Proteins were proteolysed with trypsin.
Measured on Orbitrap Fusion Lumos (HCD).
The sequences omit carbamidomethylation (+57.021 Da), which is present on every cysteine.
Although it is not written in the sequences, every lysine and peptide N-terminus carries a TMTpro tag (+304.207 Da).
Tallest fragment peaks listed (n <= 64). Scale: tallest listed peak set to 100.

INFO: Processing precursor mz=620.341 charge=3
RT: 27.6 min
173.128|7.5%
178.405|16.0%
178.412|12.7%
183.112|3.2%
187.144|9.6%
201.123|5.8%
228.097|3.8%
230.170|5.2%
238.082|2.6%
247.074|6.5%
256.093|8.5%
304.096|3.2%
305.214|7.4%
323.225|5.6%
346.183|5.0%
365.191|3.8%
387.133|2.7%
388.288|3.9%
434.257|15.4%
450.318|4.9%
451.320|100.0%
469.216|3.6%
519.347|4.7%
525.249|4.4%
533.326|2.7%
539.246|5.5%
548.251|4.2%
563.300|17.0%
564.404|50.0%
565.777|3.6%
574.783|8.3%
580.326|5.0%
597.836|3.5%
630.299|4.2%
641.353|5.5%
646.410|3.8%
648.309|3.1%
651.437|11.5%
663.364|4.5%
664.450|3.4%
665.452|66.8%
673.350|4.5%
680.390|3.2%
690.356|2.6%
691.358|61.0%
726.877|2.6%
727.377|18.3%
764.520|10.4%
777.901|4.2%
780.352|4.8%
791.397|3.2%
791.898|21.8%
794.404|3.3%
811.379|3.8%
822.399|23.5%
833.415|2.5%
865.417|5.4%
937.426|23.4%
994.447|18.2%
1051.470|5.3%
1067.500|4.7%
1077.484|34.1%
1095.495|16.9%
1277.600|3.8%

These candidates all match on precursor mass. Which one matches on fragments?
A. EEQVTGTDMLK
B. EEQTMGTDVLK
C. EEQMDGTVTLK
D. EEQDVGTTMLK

C
Matched b and y ion counts: 5 for A, 5 for B, 11 for C and 5 for D.

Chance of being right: 99%
Fragment annotation: 451.320 -> y1; 665.452 -> y3; 691.358 -> b3; 564.404 -> y2; 1077.484 -> b7-H2O; 822.399 -> b4; 937.426 -> b5; 994.447 -> b6; 563.300 -> b2; 1095.495 -> b7; 434.257 -> b1; 764.520 -> y4; 173.128 -> int. TV-CO; 305.214 -> whole tag; 247.074 -> int. MD; 201.123 -> int. TV; 1067.500 -> a7; 673.350 -> b3-H2O; 663.364 -> a3; 1277.600 -> b9-H2O; 794.404 -> a4; 183.112 -> int. TV-H2O; 304.096 -> int. MDG